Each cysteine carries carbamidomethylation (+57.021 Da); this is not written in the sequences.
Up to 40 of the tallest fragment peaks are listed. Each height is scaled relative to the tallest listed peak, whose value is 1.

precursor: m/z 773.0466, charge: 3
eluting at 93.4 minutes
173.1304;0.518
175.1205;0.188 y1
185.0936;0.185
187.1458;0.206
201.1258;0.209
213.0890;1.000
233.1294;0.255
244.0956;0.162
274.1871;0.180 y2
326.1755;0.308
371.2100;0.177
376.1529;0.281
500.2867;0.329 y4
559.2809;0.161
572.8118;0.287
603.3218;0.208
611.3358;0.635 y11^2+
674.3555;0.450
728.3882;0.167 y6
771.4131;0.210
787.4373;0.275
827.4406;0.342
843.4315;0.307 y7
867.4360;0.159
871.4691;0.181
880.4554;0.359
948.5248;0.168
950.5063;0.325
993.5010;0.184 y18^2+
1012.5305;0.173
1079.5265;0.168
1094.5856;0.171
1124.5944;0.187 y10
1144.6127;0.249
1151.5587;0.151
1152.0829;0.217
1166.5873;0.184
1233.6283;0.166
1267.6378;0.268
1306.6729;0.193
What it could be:
  SFPDQFSTGEPPALDEVPEVR (strong, 90%)
Monoisotopic mass: 2316.0910 Da
Mass error: +11.6 ppm
Share of listed intensity explained: 21%
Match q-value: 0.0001
Organism: Homo sapiens
Observed mass: 2316.118 Da
Order taken from the database: S1-P3, D4-E10, P12-L14, E16-V17, P18-E19

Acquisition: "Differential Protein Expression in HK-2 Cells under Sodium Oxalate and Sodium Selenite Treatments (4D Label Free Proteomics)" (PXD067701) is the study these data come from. The sample derives from Homo sapiens. Sample details: strain: HK-2; material: cells; treatment: sodium oxalate. Protease used: trypsin. These are HCD spectra acquired on Q Exactive.